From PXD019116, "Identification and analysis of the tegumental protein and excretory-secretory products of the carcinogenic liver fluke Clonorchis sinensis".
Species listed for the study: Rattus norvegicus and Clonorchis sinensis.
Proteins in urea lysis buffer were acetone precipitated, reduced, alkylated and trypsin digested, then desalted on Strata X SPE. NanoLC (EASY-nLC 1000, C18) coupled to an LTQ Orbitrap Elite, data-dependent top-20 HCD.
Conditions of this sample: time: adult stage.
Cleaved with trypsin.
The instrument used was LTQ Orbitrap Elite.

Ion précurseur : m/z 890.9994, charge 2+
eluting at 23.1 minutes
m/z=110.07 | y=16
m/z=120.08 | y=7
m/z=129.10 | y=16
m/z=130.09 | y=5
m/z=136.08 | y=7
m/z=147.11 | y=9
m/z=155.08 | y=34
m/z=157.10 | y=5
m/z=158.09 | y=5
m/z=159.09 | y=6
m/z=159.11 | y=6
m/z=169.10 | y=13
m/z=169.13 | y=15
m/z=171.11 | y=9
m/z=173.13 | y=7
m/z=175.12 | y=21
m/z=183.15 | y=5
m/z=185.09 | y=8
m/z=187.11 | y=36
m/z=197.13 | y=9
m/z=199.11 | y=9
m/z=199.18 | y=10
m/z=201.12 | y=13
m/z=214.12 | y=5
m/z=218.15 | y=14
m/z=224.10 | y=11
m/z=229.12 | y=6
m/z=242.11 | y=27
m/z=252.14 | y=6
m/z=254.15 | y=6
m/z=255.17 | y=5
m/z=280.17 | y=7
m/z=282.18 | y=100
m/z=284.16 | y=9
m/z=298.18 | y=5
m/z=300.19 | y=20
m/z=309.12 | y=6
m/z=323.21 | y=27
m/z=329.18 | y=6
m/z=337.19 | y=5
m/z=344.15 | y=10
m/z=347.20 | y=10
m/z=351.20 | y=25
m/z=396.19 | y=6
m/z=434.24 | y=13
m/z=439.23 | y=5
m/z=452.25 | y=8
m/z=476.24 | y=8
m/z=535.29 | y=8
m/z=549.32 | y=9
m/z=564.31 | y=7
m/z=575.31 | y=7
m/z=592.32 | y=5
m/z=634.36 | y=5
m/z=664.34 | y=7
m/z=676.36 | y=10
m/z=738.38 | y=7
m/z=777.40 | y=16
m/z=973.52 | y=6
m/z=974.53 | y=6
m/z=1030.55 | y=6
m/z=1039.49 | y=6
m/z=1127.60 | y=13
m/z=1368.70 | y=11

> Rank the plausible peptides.
VSIIPGSPGPVTTVEEAK
Confidence: near certain
Alternative assignments: none in contention

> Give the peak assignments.
y1-H2O	129.10
y1-NH3	130.09
y1	147.11
internal-PG	155.08
internal-SP-CO	157.10
a2	159.11
b2-H2O	169.10
internal-PV-CO	169.13
internal-SP	185.09
b2	187.11
internal-PV	197.13
y2-NH3	201.12
y2	218.15
internal-PGS-H2O	224.10
internal-VE	229.12
internal-PGS	242.11
internal-PGP	252.14
internal-GPV	254.15
internal-PVT-H2O	280.17
b3-H2O	282.18
internal-PVT	298.18
b3	300.19
y3-H2O	329.18
internal-PGPV	351.20
internal-PGSPG	396.19
internal-PGPVT	452.25
y4	476.24
y5	575.31
y6	676.36
y7	777.40
y9	973.52
y9 iso1	974.53
y10	1030.55
y11	1127.60
y14	1368.70

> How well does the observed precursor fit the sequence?
The m/z calculates to 890.9882, so the error is +12.6 ppm.

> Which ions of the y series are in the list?
y1, y2, y4, y5, y6, y7, y9, y10, y11 and y14.